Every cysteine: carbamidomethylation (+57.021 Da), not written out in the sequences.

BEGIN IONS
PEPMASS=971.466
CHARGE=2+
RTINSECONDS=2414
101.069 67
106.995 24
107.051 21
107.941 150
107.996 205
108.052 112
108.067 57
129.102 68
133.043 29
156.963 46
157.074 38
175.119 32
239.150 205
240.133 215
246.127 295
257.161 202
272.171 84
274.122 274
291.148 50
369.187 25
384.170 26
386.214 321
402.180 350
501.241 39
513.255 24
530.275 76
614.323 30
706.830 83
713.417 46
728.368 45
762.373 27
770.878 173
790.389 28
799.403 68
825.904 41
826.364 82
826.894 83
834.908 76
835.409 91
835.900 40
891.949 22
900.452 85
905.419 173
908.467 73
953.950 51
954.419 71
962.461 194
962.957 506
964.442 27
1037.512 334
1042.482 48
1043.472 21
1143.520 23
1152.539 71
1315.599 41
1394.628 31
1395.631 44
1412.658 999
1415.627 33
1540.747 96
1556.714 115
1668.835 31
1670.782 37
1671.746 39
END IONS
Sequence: CIQKPYDHTANLDNPR, 99%
Molecular formula: C82H128N26O27S | Monoisotopic mass: 1940.9163 Da | Neutral mass: 1940.917 Da | Residues the ladder does not order: C1-I2
Annotated peaks: 101.069 immonium Q, 133.043 a1, 175.119 y1, 246.127 a2, 257.161 int QK, 272.171 y2, 274.122 b2, 369.187 y3-NH3, 384.170 b3-H2O, 386.214 y3, 402.180 b3, 501.241 y4, 530.275 b4, 614.323 y5, 706.830 y12++, 728.368 y6, 770.878 y13++, 790.389 b6, 799.403 y7, 825.904 y14-H2O++, 834.908 y14++, 835.409 y14++ 13C, 900.452 y8, 905.419 b7, 962.461 precursor-H2O++, 962.957 precursor-NH3++, 1037.512 y9, 1042.482 b8, 1143.520 b9, 1152.539 y10, 1315.599 y11, 1395.631 y12-NH3, 1412.658 y12, 1540.747 y13, 1556.714 b13

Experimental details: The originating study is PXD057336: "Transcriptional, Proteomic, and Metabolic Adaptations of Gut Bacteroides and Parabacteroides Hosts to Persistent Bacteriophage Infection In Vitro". The peptides come from proteins digested with trypsin. The fragmentation method was HCD, and the measurements were made on Orbitrap Exploris 480.